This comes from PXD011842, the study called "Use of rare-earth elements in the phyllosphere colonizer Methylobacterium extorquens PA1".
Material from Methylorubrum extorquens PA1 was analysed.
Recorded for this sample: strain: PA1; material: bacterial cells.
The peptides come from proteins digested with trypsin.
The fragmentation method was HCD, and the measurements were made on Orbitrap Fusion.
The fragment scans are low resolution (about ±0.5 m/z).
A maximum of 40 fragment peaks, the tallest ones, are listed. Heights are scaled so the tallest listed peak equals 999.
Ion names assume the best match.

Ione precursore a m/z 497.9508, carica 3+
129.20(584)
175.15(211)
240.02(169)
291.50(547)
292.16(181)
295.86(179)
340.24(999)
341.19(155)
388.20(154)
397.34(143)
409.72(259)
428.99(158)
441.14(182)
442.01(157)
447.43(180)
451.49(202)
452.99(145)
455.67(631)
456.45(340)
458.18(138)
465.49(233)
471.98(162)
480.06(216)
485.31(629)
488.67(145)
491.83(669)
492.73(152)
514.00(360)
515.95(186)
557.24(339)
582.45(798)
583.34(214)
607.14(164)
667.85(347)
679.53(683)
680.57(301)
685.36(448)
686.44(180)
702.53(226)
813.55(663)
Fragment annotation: 175.15 = y1 +R; 388.20 = y4 +AAA; 485.31 = y5 +P; 582.45 = y6 +P; 679.53 = y7 +P; 340.24 = y7²⁺; 557.24 = b5; 685.36 = b6 +Q; 813.55 = b7 +K; 455.67 = b8²⁺ +P; 583.34 = y6+i; 680.57 = y7+i; 686.44 = b6+i
Candidate: ERLTGQKPPPAAAR
P(correct): 99%
Mods: none | Monoisotopic mass: 1490.8318 Da | Matched intensity: 49% | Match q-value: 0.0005 | Precursor neutral mass: 1490.831 Da | Residues the ladder does not order: E1-G5